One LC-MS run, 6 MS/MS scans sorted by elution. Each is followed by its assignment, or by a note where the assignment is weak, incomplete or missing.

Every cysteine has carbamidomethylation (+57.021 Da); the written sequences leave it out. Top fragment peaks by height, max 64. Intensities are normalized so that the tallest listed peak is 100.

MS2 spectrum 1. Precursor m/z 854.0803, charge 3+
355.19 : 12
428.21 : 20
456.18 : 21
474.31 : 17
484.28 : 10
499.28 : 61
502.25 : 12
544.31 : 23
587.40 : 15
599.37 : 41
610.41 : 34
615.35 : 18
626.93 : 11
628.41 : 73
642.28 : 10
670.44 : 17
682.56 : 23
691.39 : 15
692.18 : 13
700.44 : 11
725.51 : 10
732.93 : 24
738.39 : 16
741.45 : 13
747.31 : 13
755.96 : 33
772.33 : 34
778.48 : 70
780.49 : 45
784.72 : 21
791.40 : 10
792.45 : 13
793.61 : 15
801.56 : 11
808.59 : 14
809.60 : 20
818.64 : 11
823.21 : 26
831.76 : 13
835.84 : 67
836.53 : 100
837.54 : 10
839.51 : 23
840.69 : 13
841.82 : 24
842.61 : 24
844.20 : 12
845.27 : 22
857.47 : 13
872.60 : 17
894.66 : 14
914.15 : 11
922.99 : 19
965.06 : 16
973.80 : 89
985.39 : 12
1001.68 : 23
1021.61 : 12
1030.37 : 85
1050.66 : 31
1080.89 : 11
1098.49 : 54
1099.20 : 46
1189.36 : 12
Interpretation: GGIHHITGVEHNEEGK[Label:13C(6)15N(2)]PSESASNR[Label:13C(6)15N(4)]
Estimated confidence: 99%
PTMs: a heavy SILAC label on K16 and a heavy SILAC label on R24
Peak identities:
355.19 : 12 = n/a
428.21 : 20 = n/a
456.18 : 21 = n/a
474.31 : 17 = n/a
484.28 : 10 = b5-H2O
499.28 : 61 = n/a
502.25 : 12 = b5
544.31 : 23 = y5
587.40 : 15 = n/a
599.37 : 41 = n/a
610.41 : 34 = n/a
615.35 : 18 = b6
626.93 : 11 = b12++
628.41 : 73 = n/a
642.28 : 10 = n/a
670.44 : 17 = n/a
682.56 : 23 = b13-H2O++
691.39 : 15 = b13++
692.18 : 13 = n/a
700.44 : 11 = n/a
725.51 : 10 = n/a
732.93 : 24 = n/a
738.39 : 16 = n/a
741.45 : 13 = n/a
747.31 : 13 = n/a
755.96 : 33 = b14++
772.33 : 34 = n/a
778.48 : 70 = y21+++
780.49 : 45 = y14++
784.72 : 21 = b15++
791.40 : 10 = n/a
792.45 : 13 = n/a
793.61 : 15 = n/a
801.56 : 11 = n/a
808.59 : 14 = n/a
809.60 : 20 = n/a
818.64 : 11 = n/a
823.21 : 26 = n/a
831.76 : 13 = n/a
835.84 : 67 = n/a
836.53 : 100 = n/a
837.54 : 10 = n/a
839.51 : 23 = y8-H2O
840.69 : 13 = y8-H2O isotope
841.82 : 24 = n/a
842.61 : 24 = n/a
844.20 : 12 = n/a
845.27 : 22 = y15++
857.47 : 13 = y8
872.60 : 17 = b9
894.66 : 14 = y16++
914.15 : 11 = n/a
922.99 : 19 = y17++
965.06 : 16 = n/a
973.80 : 89 = y18++
985.39 : 12 = n/a
1001.68 : 23 = b10
1021.61 : 12 = n/a
1030.37 : 85 = y19++
1050.66 : 31 = y10
1080.89 : 11 = n/a
1098.49 : 54 = y20++
1099.20 : 46 = n/a
1189.36 : 12 = n/a

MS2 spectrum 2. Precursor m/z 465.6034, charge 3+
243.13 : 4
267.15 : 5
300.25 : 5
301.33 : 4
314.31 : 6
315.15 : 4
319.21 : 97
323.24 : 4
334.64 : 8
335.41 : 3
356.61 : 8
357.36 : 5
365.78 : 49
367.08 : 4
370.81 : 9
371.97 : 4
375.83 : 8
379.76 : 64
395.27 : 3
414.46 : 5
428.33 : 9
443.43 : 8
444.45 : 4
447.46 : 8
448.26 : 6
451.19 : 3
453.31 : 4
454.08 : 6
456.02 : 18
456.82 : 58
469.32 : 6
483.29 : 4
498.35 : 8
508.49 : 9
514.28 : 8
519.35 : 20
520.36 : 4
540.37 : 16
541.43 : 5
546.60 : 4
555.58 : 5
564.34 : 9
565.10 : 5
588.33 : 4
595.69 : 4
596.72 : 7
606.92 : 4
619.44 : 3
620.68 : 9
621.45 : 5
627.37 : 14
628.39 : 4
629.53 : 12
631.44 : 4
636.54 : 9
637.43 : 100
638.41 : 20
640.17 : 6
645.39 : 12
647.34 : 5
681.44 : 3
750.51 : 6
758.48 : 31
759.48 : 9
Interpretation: HEK[Label:13C(6)15N(2)]LELPASNIK[Label:13C(6)15N(2)]
Estimated confidence: 99%
PTMs: a heavy SILAC label on K3 and a heavy SILAC label on K12
Peak identities:
243.13 : 4 = n/a
267.15 : 5 = b2
300.25 : 5 = n/a
301.33 : 4 = n/a
314.31 : 6 = n/a
315.15 : 4 = n/a
319.21 : 97 = y6++
323.24 : 4 = n/a
334.64 : 8 = n/a
335.41 : 3 = n/a
356.61 : 8 = n/a
357.36 : 5 = n/a
365.78 : 49 = n/a
367.08 : 4 = n/a
370.81 : 9 = b6-H2O++ or b10-H2O+++
371.97 : 4 = n/a
375.83 : 8 = y7++
379.76 : 64 = b6++
395.27 : 3 = n/a
414.46 : 5 = n/a
428.33 : 9 = b7++
443.43 : 8 = n/a
444.45 : 4 = n/a
447.46 : 8 = n/a
448.26 : 6 = n/a
451.19 : 3 = n/a
453.31 : 4 = n/a
454.08 : 6 = n/a
456.02 : 18 = n/a
456.82 : 58 = n/a
469.32 : 6 = y4
483.29 : 4 = n/a
498.35 : 8 = n/a
508.49 : 9 = n/a
514.28 : 8 = n/a
519.35 : 20 = n/a
520.36 : 4 = n/a
540.37 : 16 = y5
541.43 : 5 = y5 isotope
546.60 : 4 = n/a
555.58 : 5 = n/a
564.34 : 9 = b10++
565.10 : 5 = n/a
588.33 : 4 = n/a
595.69 : 4 = n/a
596.72 : 7 = n/a
606.92 : 4 = n/a
619.44 : 3 = n/a
620.68 : 9 = n/a
621.45 : 5 = n/a
627.37 : 14 = b5-H2O
628.39 : 4 = n/a
629.53 : 12 = y11++
631.44 : 4 = n/a
636.54 : 9 = n/a
637.43 : 100 = y6
638.41 : 20 = y6 isotope
640.17 : 6 = n/a
645.39 : 12 = b5
647.34 : 5 = n/a
681.44 : 3 = n/a
750.51 : 6 = y7
758.48 : 31 = b6
759.48 : 9 = b6 isotope

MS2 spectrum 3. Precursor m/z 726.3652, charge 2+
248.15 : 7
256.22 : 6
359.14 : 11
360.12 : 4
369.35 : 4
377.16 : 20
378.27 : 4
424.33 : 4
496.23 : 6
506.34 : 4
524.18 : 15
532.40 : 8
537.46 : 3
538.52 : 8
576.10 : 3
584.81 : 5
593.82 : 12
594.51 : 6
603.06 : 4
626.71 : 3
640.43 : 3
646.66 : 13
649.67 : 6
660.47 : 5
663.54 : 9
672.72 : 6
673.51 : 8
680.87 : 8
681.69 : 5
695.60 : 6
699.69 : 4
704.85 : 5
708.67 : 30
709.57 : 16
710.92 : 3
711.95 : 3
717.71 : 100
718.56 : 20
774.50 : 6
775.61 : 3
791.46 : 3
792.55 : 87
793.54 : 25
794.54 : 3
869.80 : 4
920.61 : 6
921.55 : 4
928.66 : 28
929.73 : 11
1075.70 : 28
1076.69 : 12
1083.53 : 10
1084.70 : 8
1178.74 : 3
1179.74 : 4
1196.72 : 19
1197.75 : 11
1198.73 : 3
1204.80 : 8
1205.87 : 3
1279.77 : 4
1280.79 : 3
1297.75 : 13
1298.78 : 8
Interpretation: CSEFK[Label:13C(6)15N(2)]PYYLTK[Label:13C(6)15N(2)]
Estimated confidence: 99%
PTMs: a heavy SILAC label on K5 and a heavy SILAC label on K11
Peak identities:
248.15 : 7 = b2
256.22 : 6 = y2
359.14 : 11 = b3-H2O
360.12 : 4 = n/a
369.35 : 4 = y3
377.16 : 20 = b3
378.27 : 4 = b3 isotope
424.33 : 4 = n/a
496.23 : 6 = a4
506.34 : 4 = b4-H2O
524.18 : 15 = b4
532.40 : 8 = y4
537.46 : 3 = n/a
538.52 : 8 = y8++
576.10 : 3 = n/a
584.81 : 5 = n/a
593.82 : 12 = n/a
594.51 : 6 = n/a
603.06 : 4 = y9++
626.71 : 3 = n/a
640.43 : 3 = n/a
646.66 : 13 = y10++
649.67 : 6 = n/a
660.47 : 5 = b5
663.54 : 9 = n/a
672.72 : 6 = n/a
673.51 : 8 = n/a
680.87 : 8 = n/a
681.69 : 5 = n/a
695.60 : 6 = y5
699.69 : 4 = n/a
704.85 : 5 = n/a
708.67 : 30 = n/a
709.57 : 16 = n/a
710.92 : 3 = n/a
711.95 : 3 = n/a
717.71 : 100 = parent-H2O++
718.56 : 20 = n/a
774.50 : 6 = y6-H2O
775.61 : 3 = n/a
791.46 : 3 = n/a
792.55 : 87 = y6
793.54 : 25 = y6 isotope
794.54 : 3 = n/a
869.80 : 4 = n/a
920.61 : 6 = b7
921.55 : 4 = b7 isotope
928.66 : 28 = y7
929.73 : 11 = y7 isotope
1075.70 : 28 = y8
1076.69 : 12 = y8 isotope
1083.53 : 10 = b8
1084.70 : 8 = b8 isotope
1178.74 : 3 = b9-H2O
1179.74 : 4 = b9-NH3
1196.72 : 19 = b9
1197.75 : 11 = b9 isotope
1198.73 : 3 = n/a
1204.80 : 8 = y9
1205.87 : 3 = y9 isotope
1279.77 : 4 = b10-H2O
1280.79 : 3 = n/a
1297.75 : 13 = b10
1298.78 : 8 = b10 isotope

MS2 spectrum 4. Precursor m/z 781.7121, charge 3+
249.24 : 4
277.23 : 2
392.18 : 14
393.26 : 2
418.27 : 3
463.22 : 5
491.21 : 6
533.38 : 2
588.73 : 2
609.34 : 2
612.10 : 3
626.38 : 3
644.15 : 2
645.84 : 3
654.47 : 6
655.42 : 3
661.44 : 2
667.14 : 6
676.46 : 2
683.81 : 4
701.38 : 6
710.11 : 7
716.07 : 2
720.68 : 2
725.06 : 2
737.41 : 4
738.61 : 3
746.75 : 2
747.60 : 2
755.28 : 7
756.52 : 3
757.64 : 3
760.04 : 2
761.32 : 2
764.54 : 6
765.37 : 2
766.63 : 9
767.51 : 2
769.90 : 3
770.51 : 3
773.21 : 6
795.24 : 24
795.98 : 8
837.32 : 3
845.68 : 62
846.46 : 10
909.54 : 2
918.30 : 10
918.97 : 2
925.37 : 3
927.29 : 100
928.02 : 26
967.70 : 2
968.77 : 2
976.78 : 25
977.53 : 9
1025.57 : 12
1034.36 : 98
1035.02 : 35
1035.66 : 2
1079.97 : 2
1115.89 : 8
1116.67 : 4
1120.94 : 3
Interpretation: LYDVYTGIQNGTLEDKN[Deamidated]GWR
Estimated confidence: 95%
PTMs: deamidation on N17
Peak identities:
249.24 : 4 = a2
277.23 : 2 = b2
392.18 : 14 = b3
393.26 : 2 = b3 isotope
418.27 : 3 = y3
463.22 : 5 = n/a
491.21 : 6 = b4
533.38 : 2 = n/a
588.73 : 2 = n/a
609.34 : 2 = n/a
612.10 : 3 = n/a
626.38 : 3 = n/a
644.15 : 2 = n/a
645.84 : 3 = n/a
654.47 : 6 = n/a
655.42 : 3 = n/a
661.44 : 2 = y5
667.14 : 6 = n/a
676.46 : 2 = n/a
683.81 : 4 = n/a
701.38 : 6 = n/a
710.11 : 7 = y12++
716.07 : 2 = n/a
720.68 : 2 = n/a
725.06 : 2 = n/a
737.41 : 4 = b6-H2O
738.61 : 3 = b6-H2O isotope
746.75 : 2 = n/a
747.60 : 2 = n/a
755.28 : 7 = b6
756.52 : 3 = n/a
757.64 : 3 = n/a
760.04 : 2 = n/a
761.32 : 2 = n/a
764.54 : 6 = n/a
765.37 : 2 = n/a
766.63 : 9 = y13++
767.51 : 2 = n/a
769.90 : 3 = n/a
770.51 : 3 = n/a
773.21 : 6 = n/a
795.24 : 24 = y14++
795.98 : 8 = n/a
837.32 : 3 = n/a
845.68 : 62 = y15++
846.46 : 10 = n/a
909.54 : 2 = n/a
918.30 : 10 = y16-H2O++ or y16-NH3++
918.97 : 2 = n/a
925.37 : 3 = b8
927.29 : 100 = y16++
928.02 : 26 = n/a
967.70 : 2 = n/a
968.77 : 2 = n/a
976.78 : 25 = y17++
977.53 : 9 = n/a
1025.57 : 12 = n/a
1034.36 : 98 = y18++
1035.02 : 35 = n/a
1035.66 : 2 = n/a
1079.97 : 2 = n/a
1115.89 : 8 = y19++
1116.67 : 4 = n/a
1120.94 : 3 = n/a

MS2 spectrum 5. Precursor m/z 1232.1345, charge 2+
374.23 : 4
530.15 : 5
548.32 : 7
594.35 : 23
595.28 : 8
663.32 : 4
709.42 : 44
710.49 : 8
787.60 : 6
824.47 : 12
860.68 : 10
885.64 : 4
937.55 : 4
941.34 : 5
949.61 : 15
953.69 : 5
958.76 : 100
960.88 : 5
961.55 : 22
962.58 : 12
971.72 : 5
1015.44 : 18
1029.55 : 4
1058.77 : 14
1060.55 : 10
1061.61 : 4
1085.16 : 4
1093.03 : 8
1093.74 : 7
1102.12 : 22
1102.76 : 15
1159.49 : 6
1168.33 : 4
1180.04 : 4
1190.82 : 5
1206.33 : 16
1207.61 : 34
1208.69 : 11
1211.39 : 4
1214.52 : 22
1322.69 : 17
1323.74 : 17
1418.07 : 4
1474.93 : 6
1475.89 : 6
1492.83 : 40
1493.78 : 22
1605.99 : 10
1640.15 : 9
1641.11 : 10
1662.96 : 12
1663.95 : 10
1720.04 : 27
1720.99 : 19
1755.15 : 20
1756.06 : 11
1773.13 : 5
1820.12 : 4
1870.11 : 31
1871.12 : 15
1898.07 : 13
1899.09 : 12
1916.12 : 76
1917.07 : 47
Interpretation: FLSSLPVGGIGLDFVHDN[Deamidated]GYNLK
Estimated confidence: 50%
Lower-ranked matches: FLSSLPVGGLGLDFVHDN[Deamidated]GYNLK, 50%
Peak identities under the best match:
374.23 : 4 = y3
530.15 : 5 = n/a
548.32 : 7 = b5
594.35 : 23 = y5
595.28 : 8 = y5 isotope
663.32 : 4 = n/a
709.42 : 44 = y6
710.49 : 8 = y6 isotope
787.60 : 6 = n/a
824.47 : 12 = y7
860.68 : 10 = y16++
885.64 : 4 = n/a
937.55 : 4 = n/a
941.34 : 5 = n/a
949.61 : 15 = y18-H2O++
953.69 : 5 = b10-H2O
958.76 : 100 = y18++
960.88 : 5 = n/a
961.55 : 22 = y8
962.58 : 12 = y8 isotope
971.72 : 5 = b10
1015.44 : 18 = y19++
1029.55 : 4 = n/a
1058.77 : 14 = y20++
1060.55 : 10 = y9
1061.61 : 4 = y9 isotope
1085.16 : 4 = n/a
1093.03 : 8 = n/a
1093.74 : 7 = n/a
1102.12 : 22 = y21++
1102.76 : 15 = n/a
1159.49 : 6 = n/a
1168.33 : 4 = n/a
1180.04 : 4 = n/a
1190.82 : 5 = y10-NH3
1206.33 : 16 = n/a
1207.61 : 34 = y10
1208.69 : 11 = y10 isotope
1211.39 : 4 = n/a
1214.52 : 22 = n/a
1322.69 : 17 = y11
1323.74 : 17 = y11 isotope
1418.07 : 4 = n/a
1474.93 : 6 = n/a
1475.89 : 6 = y13-NH3
1492.83 : 40 = y13
1493.78 : 22 = y13 isotope
1605.99 : 10 = y14
1640.15 : 9 = b16
1641.11 : 10 = b16 isotope
1662.96 : 12 = y15
1663.95 : 10 = y15 isotope
1720.04 : 27 = y16
1720.99 : 19 = y16 isotope
1755.15 : 20 = b17
1756.06 : 11 = b17 isotope
1773.13 : 5 = n/a
1820.12 : 4 = n/a
1870.11 : 31 = b18
1871.12 : 15 = b18 isotope
1898.07 : 13 = y18-H2O
1899.09 : 12 = y18-H2O isotope
1916.12 : 76 = y18
1917.07 : 47 = y18 isotope

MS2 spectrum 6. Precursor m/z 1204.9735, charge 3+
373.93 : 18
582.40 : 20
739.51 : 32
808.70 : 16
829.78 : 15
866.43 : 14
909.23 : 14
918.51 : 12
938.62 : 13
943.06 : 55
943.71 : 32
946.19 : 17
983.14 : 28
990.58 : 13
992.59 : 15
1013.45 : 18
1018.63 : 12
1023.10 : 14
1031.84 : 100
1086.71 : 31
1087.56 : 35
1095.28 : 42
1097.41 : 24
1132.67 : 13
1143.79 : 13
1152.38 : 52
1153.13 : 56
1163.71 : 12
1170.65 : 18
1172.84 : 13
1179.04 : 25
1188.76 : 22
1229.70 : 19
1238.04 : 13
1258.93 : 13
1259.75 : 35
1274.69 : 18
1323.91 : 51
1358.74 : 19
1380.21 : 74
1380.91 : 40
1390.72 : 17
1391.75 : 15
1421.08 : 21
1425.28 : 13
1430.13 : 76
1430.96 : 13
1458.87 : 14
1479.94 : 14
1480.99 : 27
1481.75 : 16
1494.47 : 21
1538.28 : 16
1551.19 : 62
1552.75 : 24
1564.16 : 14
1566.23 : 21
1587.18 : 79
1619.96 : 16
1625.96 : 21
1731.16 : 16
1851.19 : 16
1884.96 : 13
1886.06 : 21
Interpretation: GGVDLANEVLEVIDQPNSFK[Label:13C(6)15N(2)]PLYELELPLEQK[Label:13C(6)15N(2)]
Estimated confidence: 35%
Peak identities:
373.93 : 18 = n/a
582.40 : 20 = n/a
739.51 : 32 = n/a
808.70 : 16 = y13++
829.78 : 15 = n/a
866.43 : 14 = n/a
909.23 : 14 = n/a
918.51 : 12 = n/a
938.62 : 13 = n/a
943.06 : 55 = n/a
943.71 : 32 = n/a
946.19 : 17 = n/a
983.14 : 28 = n/a
990.58 : 13 = n/a
992.59 : 15 = n/a
1013.45 : 18 = n/a
1018.63 : 12 = n/a
1023.10 : 14 = n/a
1031.84 : 100 = n/a
1086.71 : 31 = n/a
1087.56 : 35 = n/a
1095.28 : 42 = y18++
1097.41 : 24 = b11
1132.67 : 13 = n/a
1143.79 : 13 = y19-H2O++
1152.38 : 52 = y19++
1153.13 : 56 = n/a
1163.71 : 12 = b22-H2O++
1170.65 : 18 = n/a
1172.84 : 13 = b22++
1179.04 : 25 = n/a
1188.76 : 22 = n/a
1229.70 : 19 = n/a
1238.04 : 13 = n/a
1258.93 : 13 = y21++
1259.75 : 35 = n/a
1274.69 : 18 = n/a
1323.91 : 51 = n/a
1358.74 : 19 = n/a
1380.21 : 74 = y23++
1380.91 : 40 = n/a
1390.72 : 17 = n/a
1391.75 : 15 = n/a
1421.08 : 21 = n/a
1425.28 : 13 = n/a
1430.13 : 76 = n/a
1430.96 : 13 = n/a
1458.87 : 14 = n/a
1479.94 : 14 = y12
1480.99 : 27 = n/a
1481.75 : 16 = n/a
1494.47 : 21 = n/a
1538.28 : 16 = n/a
1551.19 : 62 = y26++
1552.75 : 24 = b15
1564.16 : 14 = n/a
1566.23 : 21 = n/a
1587.18 : 79 = n/a
1619.96 : 16 = n/a
1625.96 : 21 = n/a
1731.16 : 16 = n/a
1851.19 : 16 = n/a
1884.96 : 13 = n/a
1886.06 : 21 = n/a

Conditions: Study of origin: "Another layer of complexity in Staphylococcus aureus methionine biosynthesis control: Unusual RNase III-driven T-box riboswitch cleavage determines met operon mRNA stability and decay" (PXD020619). Biological source: Staphylococcus aureus subsp. aureus str. Newman. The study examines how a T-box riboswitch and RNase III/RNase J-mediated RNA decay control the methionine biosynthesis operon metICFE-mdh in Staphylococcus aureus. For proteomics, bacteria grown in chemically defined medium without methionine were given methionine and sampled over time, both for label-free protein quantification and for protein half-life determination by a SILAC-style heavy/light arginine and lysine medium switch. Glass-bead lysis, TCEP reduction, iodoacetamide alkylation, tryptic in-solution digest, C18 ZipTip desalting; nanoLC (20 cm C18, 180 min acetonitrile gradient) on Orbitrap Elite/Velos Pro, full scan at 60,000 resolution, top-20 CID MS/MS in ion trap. The peptides come from proteins digested with trypsin. The method of fragmentation was CID. Fragments were measured at unit resolution, so match them within 0.5 m/z.